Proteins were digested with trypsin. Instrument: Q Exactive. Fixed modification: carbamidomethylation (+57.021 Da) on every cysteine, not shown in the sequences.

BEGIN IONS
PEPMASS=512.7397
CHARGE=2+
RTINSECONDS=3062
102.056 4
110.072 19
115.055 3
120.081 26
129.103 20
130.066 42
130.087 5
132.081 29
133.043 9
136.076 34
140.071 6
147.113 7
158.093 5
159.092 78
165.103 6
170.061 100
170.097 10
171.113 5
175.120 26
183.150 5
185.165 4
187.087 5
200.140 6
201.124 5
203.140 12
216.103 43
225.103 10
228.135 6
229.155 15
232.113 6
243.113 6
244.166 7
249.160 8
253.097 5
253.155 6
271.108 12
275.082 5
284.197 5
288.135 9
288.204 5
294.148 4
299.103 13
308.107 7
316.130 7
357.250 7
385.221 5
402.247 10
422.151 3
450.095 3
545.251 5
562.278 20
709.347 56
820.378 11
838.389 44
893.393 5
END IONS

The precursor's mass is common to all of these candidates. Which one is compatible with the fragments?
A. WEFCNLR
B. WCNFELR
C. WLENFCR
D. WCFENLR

A, that is, WEFCNLR. The b and y ions that match come to 7 for A, 3 for B, 2 for C and 4 for D.

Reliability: 0.99
Assigned peaks: 159.092 is immonium W, 709.347 is y5, 838.389 is y6, 175.120 is y1, 120.081 is immonium F, 562.278 is y4, 820.378 is y6-H2O, 402.247 is y3, 288.135 is a2, 133.043 is immonium C(cam), 316.130 is b2, 288.204 is y2, 158.093 is y1-NH3, 545.251 is y4-NH3, 385.221 is y3-NH3, 102.056 is immonium E, 422.151 is int(FCN)